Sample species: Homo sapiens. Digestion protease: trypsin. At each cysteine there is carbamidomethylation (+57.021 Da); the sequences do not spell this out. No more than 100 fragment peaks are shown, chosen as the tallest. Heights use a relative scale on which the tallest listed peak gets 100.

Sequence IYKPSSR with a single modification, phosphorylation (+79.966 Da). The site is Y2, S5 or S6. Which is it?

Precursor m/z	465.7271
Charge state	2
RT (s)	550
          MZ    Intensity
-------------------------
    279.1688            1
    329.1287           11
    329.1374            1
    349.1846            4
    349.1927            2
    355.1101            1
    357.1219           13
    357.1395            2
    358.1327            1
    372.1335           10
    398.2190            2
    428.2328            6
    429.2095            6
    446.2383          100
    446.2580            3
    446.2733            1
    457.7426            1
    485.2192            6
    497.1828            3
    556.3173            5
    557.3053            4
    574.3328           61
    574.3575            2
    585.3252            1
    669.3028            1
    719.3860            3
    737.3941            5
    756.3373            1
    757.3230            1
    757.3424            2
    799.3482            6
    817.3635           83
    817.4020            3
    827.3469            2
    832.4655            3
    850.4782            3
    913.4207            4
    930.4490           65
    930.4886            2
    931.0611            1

The site of modification is Y2; the peptide is IY[Phospho]KPSSR. The ion evidence from b2 at 357.1219, y4 at 446.2383 and y5 at 574.3328 matches a modified Y2 and not a modification on S5. Checked against b2 at 357.1219, y4 at 446.2383 and y5 at 574.3328: Y2 fits, no fit for S6.

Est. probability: 0.99
Fragment annotation:
446.2383 y4
817.3635 y6
930.4490 parent
574.3328 y5
357.1219 b2
329.1287 a2
372.1335 int. Y[Phospho]K
429.2095 y4-NH3
799.3482 y6-H2O
485.2192 b3
556.3173 y5-H2O
557.3053 y5-NH3
349.1846 y3
669.3028 b5
756.3373 b6